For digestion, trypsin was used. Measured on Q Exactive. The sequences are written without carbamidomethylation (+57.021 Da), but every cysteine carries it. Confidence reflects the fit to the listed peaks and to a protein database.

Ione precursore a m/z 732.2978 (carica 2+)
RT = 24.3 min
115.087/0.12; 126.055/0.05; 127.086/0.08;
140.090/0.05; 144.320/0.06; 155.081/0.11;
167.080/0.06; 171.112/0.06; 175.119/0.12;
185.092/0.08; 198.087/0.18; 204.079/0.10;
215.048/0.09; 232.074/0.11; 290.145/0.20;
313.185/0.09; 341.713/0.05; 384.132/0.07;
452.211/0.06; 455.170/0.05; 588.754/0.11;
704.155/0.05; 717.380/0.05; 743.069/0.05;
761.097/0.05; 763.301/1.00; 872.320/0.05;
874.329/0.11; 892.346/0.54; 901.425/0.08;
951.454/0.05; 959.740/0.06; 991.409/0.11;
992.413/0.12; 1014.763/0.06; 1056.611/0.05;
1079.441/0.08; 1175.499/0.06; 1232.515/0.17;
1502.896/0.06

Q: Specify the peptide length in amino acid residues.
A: It contains 13 residues.

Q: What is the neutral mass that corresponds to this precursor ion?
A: 1462.581 Da. Working: subtract the proton mass 1.00728 from the m/z, then multiply by 2.

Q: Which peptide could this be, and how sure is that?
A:
#1 ACGPSVEPTCDDR - 99%

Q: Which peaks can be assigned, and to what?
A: 127.086 -> internal GP-CO, 155.081 -> internal GP, 167.080 -> internal PS-H2O, 175.119 -> y1+, 185.092 -> internal PS, 204.079 -> a2+, 232.074 -> b2+, 290.145 -> y2+, 455.170 -> b5-H2O+, 763.301 -> y6+, 874.329 -> y7-H2O+, 892.346 -> y7+, 991.409 -> y8+, 992.413 -> y8+ isotope, 1175.499 -> y10+, 1232.515 -> y11+